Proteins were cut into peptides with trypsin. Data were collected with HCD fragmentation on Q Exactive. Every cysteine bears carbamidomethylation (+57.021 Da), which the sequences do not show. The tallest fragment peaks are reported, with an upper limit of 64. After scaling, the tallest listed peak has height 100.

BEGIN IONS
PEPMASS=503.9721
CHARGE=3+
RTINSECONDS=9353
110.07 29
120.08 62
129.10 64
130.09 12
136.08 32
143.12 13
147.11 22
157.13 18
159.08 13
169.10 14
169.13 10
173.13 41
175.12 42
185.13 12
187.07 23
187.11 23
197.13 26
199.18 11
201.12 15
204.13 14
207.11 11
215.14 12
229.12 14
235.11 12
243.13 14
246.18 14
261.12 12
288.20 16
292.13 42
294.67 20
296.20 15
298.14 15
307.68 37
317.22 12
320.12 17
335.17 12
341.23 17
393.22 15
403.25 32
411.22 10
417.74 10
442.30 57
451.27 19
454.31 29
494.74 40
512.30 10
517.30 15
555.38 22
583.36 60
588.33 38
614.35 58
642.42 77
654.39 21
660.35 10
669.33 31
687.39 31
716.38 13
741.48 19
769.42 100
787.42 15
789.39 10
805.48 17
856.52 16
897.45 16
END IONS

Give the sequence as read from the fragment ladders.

The precursor appears at m/z 503.9721 with charge 3+; its neutral mass is 1508.894 Da.

y-ion ladder, read starting at the C-terminus, from H2O plus a proton (19.018):
y1 147.11: +128.09 = K
y2 246.18: +99.07 = V
y4 442.30: +196.12 = a gap that could be P + V
y5 555.38: +113.08 = L/I
y6 642.42: +87.04 = S
y7 741.48: +99.06 = V
y8 856.52: +115.04 = D
Spacing between the final y ion and MH+: 653.38 = unidentified residues

Stepping through the b ions from the N-terminus, beginning from a proton (1.007):
b? 341.23: +340.22 = unidentified residues
b? 454.31: +113.08 = L/I
b? 583.36: +129.05 = E
b? 654.39: +71.03 = A
b? 769.42: +115.03 = D

That gives [gap 340.22]LEADVSL[gap 196.12]VK; these steps do not settle the rest. Mass does not tell L from I, so L stands for either.

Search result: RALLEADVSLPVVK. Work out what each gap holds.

The gap of 340.22 is RAL, calculated 340.222.
The gap of 196.12 is PV, calculated 196.121.
The peptide's calculated mass is 1508.893 Da.

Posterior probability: 0.99
Fragment ions: 129.10 is y1-H2O; 130.09 is y1-NH3; 147.11 is y1; 173.13 is y3^2+; 246.18 is y2; 296.20 is PVV internal; 341.23 is b3; 442.30 is y4; 454.31 is b4; 555.38 is y5; 583.36 is b5; 642.42 is y6; 654.39 is b6; 741.48 is y7; 769.42 is b7; 856.52 is y8